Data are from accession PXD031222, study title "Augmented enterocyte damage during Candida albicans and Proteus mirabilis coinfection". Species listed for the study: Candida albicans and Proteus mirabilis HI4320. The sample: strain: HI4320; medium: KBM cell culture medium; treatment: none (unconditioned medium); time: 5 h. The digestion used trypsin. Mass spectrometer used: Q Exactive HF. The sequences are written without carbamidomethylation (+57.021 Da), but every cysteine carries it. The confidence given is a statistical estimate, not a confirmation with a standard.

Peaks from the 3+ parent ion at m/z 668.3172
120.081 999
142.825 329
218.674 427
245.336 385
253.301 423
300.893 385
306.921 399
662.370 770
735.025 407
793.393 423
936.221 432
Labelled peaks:
y5 662.370
y6 +M 793.393
Imm-F 120.081
Peptide matches:
1) VFIMDEAEQFMPNYLR	tentative
Measured neutral mass: 2001.930 Da